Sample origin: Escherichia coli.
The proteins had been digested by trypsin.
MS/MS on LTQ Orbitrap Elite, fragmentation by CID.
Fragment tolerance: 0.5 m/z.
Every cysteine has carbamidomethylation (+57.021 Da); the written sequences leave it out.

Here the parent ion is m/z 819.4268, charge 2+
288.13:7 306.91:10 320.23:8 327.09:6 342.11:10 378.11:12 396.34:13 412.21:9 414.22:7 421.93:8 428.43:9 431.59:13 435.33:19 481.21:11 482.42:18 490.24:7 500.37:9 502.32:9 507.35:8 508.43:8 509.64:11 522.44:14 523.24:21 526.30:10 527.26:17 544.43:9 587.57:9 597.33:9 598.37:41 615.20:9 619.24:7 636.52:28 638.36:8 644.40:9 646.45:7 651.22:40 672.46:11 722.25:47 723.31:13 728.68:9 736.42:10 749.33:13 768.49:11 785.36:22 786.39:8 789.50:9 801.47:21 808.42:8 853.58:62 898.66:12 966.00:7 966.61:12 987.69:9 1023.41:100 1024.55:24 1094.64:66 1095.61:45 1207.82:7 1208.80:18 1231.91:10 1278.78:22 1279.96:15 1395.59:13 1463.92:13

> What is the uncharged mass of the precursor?
First m/z − 1.00728, then × 2: 1636.839 Da.

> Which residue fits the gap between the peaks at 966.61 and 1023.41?
The separation is 56.80, consistent with glycine (G) at residue mass 57.02.

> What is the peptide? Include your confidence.
* NGSTAIAGIMAESFLR	secure

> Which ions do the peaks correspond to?
y2 at 288.13, y3 at 435.33, y4 at 522.44, y5 at 651.22, y6 at 722.25, y7 at 853.58, y8 at 966.61, y9 at 1023.41, y10 at 1094.64, y11 at 1207.82, y12 at 1278.78, b6 at 544.43, b7 at 615.20, b8 at 672.46, b9 at 785.36, b11 at 987.69, b15 at 1463.92, b4-H2O at 342.11, b5-NH3 at 414.22, b6-H2O at 526.30, b6-NH3 at 527.26, b7-H2O at 597.33, b7-NH3 at 598.37, b9-NH3 at 768.49, y6 isotope at 723.31, b9 isotope at 786.39, y9 isotope at 1024.55, y10 isotope at 1095.61, y12 isotope at 1279.96